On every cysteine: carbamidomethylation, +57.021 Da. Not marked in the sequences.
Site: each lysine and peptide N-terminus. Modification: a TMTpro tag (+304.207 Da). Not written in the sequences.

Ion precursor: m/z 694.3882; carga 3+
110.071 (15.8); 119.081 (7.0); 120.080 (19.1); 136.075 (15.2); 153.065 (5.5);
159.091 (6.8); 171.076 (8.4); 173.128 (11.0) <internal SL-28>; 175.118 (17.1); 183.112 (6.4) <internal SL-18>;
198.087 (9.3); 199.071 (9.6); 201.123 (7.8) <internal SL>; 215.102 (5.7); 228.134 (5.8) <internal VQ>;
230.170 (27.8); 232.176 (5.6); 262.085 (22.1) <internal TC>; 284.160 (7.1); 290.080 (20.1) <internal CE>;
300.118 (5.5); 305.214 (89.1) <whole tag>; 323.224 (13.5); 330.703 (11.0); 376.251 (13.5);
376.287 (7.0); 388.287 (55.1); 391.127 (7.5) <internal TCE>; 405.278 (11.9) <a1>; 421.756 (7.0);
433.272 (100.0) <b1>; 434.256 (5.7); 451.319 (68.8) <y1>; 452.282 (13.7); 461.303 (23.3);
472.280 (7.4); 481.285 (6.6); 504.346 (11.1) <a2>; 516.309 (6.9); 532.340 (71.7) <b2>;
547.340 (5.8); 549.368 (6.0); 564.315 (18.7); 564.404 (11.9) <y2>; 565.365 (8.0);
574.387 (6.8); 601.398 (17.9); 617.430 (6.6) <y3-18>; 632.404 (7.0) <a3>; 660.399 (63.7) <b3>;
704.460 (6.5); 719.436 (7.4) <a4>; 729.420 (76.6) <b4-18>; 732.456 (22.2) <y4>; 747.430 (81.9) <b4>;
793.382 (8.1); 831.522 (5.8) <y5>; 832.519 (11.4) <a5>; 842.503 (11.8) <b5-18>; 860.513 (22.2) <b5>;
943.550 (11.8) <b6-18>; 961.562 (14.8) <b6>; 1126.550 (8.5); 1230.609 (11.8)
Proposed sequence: QVQSLTCEVD[Dehydrated]ALK (leaning)

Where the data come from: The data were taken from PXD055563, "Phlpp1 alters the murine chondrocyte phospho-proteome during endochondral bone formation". The sample is from Mus musculus. Sample conditions: material: chondrocytes; extract: total protein (unenriched); fraction: 02. Proteins were proteolysed with trypsin. The measurements were made on Orbitrap Fusion Lumos.